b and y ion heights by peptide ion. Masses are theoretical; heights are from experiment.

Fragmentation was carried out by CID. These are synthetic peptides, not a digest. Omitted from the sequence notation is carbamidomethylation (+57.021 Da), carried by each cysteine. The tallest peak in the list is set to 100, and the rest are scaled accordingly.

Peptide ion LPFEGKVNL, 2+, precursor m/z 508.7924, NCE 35
211.144 5 b2
246.145 2 y2
330.190 1 y6++
336.689 1 b6++
345.213 1 y3
358.213 2 b3
386.224 1 b7++
403.724 8 y7++
443.245 5 b8++
452.250 100 y8++
473.308 1 y4
487.255 6 b4
530.330 12 y5
544.277 1 b5
659.372 9 y6
672.372 2 b6
771.440 3 b7
806.441 20 y7
885.483 1 b8
903.493 3 y8

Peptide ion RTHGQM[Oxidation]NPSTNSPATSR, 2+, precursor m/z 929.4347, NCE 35
395.215 10 b3
417.209 6 y8++
434.236 11 y4
452.236 7 b4
618.321 21 y6
664.294 13 b12++
732.331 28 y14++
732.363 28 y7
748.339 24 b14++
833.411 32 y8
841.373 18 b7
842.379 24 b16++
851.384 100 y16++
1017.496 73 y10
1240.549 4 b11
1327.581 19 b12
1463.654 16 y14
1683.750 24 b16
1701.761 37 y16

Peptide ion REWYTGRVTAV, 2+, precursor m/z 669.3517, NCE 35
189.123 2 y2
273.174 3 y5++
286.151 26 b2
290.171 4 y3
352.208 3 y7++
389.239 1 y4
397.185 14 b6++
472.230 10 b3
475.236 100 b7++
524.770 18 b8++
545.341 8 y5
575.294 36 b9++
591.301 7 y10++
602.362 38 y6
610.812 65 b10++
635.294 38 b4
703.410 20 y7
736.341 27 b5
793.363 19 b6
866.473 27 y8
949.464 2 b7
1052.552 91 y9
1149.580 1 b9
1181.595 53 y10
1220.617 1 b10

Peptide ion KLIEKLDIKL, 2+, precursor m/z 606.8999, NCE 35
242.186 8 b2
260.197 8 y2
301.200 1 y5++
355.270 4 b3
363.250 8 b6++
365.247 1 y6++
373.281 24 y3
420.763 2 b7++
429.768 2 y7++
477.305 5 b8++
484.313 10 b4
486.310 3 y8++
488.308 4 y4
541.353 100 b9++
542.852 17 y9++
612.408 1 b5
725.492 4 b6
729.487 5 y6
840.519 54 b7
858.529 6 y7
953.603 24 b8
971.614 14 y8
1081.698 3 b9
1084.698 9 y9

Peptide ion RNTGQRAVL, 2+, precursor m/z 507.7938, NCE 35
215.114 1 b4++
231.170 5 y2
271.151 4 b2
279.143 2 b5++
302.207 3 y3
322.198 4 y6++
357.194 23 b6++
372.199 3 b3
372.722 3 y7++
392.712 28 b7++
429.220 21 b4
442.246 100 b8++
458.309 9 y4
557.279 7 b5
586.367 3 y5
643.389 9 y6
713.380 5 b6
744.436 11 y7
784.417 1 b7
858.479 22 y8
883.486 5 b8

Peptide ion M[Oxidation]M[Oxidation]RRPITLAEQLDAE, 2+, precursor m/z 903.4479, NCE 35
295.078 1 b2
334.124 1 y3
447.209 1 y4
451.179 1 b3
516.278 1 b8++
551.797 1 b9++
575.267 2 y5
607.280 2 b4
616.318 6 b10++
678.362 1 y12++
680.347 1 b11++
704.310 1 y6
704.333 1 b5
736.889 3 b12++
756.412 9 y13++
775.347 2 y7
794.403 100 b13++
817.417 3 b6
829.921 8 b14++
829.930 8 y14++
888.431 2 y8
918.465 1 b7
989.479 1 y9
1031.549 1 b8
1102.563 1 y10
1102.586 1 b9
1199.615 2 y11
1231.629 1 b10
1355.717 2 y12
1359.687 1 b11
1511.818 1 y13

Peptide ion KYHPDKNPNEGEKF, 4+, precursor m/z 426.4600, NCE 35
143.746 1 b3+++
166.086 35 y1
176.097 1 b4+++
212.116 3 y3++
214.440 1 b5+++
215.116 2 b3++
257.138 1 b6+++
292.166 4 b2
294.181 12 y2
295.152 3 b7+++
305.148 1 y5++
321.156 1 b5++
327.503 2 b8+++
362.169 1 y6++
365.517 10 b9+++
393.188 8 y10+++
408.532 20 b10+++
423.224 1 y3
427.539 1 b11+++
429.224 5 b3
442.225 5 b7++
470.553 11 b12+++
480.245 48 y4
526.277 100 b4
531.764 21 y9++
547.773 4 b9++
589.278 36 y10++
609.288 25 y5
612.294 2 b10++
637.804 50 y11++
640.805 1 b11++
641.304 4 b5
705.326 20 b12++
706.334 9 y12++
723.331 3 y6
769.373 2 b13++
769.399 2 b6
820.384 3 y7
883.442 1 b7
934.427 3 y8
980.495 1 b8
1062.521 1 y9

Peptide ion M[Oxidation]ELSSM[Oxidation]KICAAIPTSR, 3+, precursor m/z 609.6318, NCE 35
175.119 3 y1
182.103 1 y3++
230.629 4 y4++
262.151 8 y2
277.085 13 b2
287.171 2 y5++
358.208 2 y7++
363.199 4 y3
390.169 23 b3
420.186 2 b7++
438.224 9 y8++
460.251 100 y4
476.728 12 b8++
477.201 13 b4
494.766 22 y9++
556.743 16 b9++
558.813 14 y10++
564.233 72 b5
573.336 53 y5
592.261 52 b10++
627.780 48 b11++
644.373 21 y6
675.847 34 y12++
684.322 70 b12++
711.269 14 b6
715.410 24 y7
719.363 79 y13++
775.905 40 y14++
783.372 20 b14++
826.888 11 b15++
839.364 15 b7
840.426 14 y15++
875.440 21 y8
952.448 6 b8
988.524 3 y9
1112.479 1 b9
1183.516 1 b10
1254.553 3 b11
1263.655 1 y11
1350.687 1 y12
1367.637 1 b12

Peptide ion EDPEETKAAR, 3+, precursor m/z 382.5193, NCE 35
159.100 1 y3++
175.119 3 y1
223.148 4 y4++
245.077 7 b2
246.156 5 y2
273.672 89 y5++
317.193 19 y3
338.193 100 y6++
342.130 1 b3
402.714 48 y7++
415.182 1 b7++
445.288 1 y4
451.241 84 y8++
508.754 2 y9++
546.336 1 y5
600.215 1 b5

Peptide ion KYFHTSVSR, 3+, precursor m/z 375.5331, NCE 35
175.119 27 y1
181.113 1 y3++
224.629 2 y4++
262.151 12 y2
275.153 19 y5++
288.650 18 b4++
292.166 19 b2
339.174 26 b5++
343.683 23 y6++
361.219 59 y3
382.690 3 b6++
417.217 19 y7++
432.224 9 b7++
439.234 3 b3
448.251 42 y4
475.740 13 b8++
498.749 100 y8++
549.299 18 y5
576.293 13 b4
677.341 1 b5
686.358 2 y6
833.426 1 y7

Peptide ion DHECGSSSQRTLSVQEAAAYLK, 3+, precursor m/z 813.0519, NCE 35
253.093 10 b2
260.197 2 y2
283.171 1 y5++
300.098 1 b5++
382.136 9 b3
383.211 2 y7++
387.130 1 b7++
423.260 5 y3
447.240 1 y8++
494.297 3 y4
496.774 1 y9++
540.290 1 y10++
542.166 3 b4
565.334 3 y5
572.725 3 b10++
596.832 1 y11++
599.188 2 b5
623.249 4 b11++
636.372 6 y6
679.791 11 b12++
686.220 3 b6
723.307 8 b13++
725.407 4 y13++
765.414 10 y7
772.842 7 b14++
773.252 7 b7
789.436 7 y14++
832.952 5 y15++
836.871 7 b15++
860.284 1 b8
876.468 14 y16++
893.473 12 y8
901.392 8 b16++
919.984 5 y17++
936.911 7 b17++
948.495 35 y18++
972.429 17 b18++
988.343 2 b9
992.541 6 y9
1007.948 25 b19++
1028.510 75 y19++
1079.573 16 y10
1089.479 20 b20++
1093.031 100 y20++
1144.444 1 b10
1146.021 9 b21++
1192.657 3 y11
1245.491 1 b11
1293.705 2 y12
1358.575 1 b12
1445.607 1 b13
1544.676 1 b14
1664.897 1 y15
1801.777 1 b16

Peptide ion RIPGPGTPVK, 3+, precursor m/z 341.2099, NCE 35
147.113 11 y1
172.121 1 y3++
184.126 12 b3++
212.637 11 b4++
222.644 1 y4++
246.181 1 y2
251.155 2 y5++
261.163 6 b5++
270.192 25 b2
289.674 10 b6++
299.682 41 y6++
340.198 1 b7++
343.234 1 y3
376.719 7 y8++
388.724 3 b8++
424.267 100 b4
433.261 3 y9++
438.259 10 b9++
444.282 6 y4
501.303 16 y5
521.319 1 b5
578.341 1 b6
598.356 4 y6
655.377 1 y7
679.389 1 b7
776.441 1 b8

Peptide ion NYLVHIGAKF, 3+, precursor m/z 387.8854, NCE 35
166.086 5 y1
183.113 1 y3++
268.166 3 y5++
278.114 22 b2
294.181 1 y2
314.166 1 b5++
336.695 13 y6++
365.218 2 y3
386.229 1 y7++
391.198 1 b3
399.219 1 b7++
422.240 7 y4
434.737 1 b8++
442.771 100 y8++
490.266 2 b4
498.785 3 b9++
524.303 13 y9++
535.324 12 y5
627.325 1 b5
672.383 1 y6
771.451 1 y7
868.468 1 b8

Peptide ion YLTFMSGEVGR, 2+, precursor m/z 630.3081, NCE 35
232.140 7 y2
259.140 1 y5++
277.155 22 b2
302.656 1 y6++
331.209 9 y3
368.176 1 y7++
378.202 15 b3
441.711 1 y8++
460.251 6 y4
492.234 17 y9++
517.273 35 y5
525.271 7 b4
548.776 3 y10++
604.305 66 y6
656.311 15 b5
735.345 54 y7
743.343 11 b6
800.365 3 b7
882.414 44 y8
929.407 5 b8
983.461 100 y9
1028.476 9 b9
1085.497 2 b10
1096.546 2 y10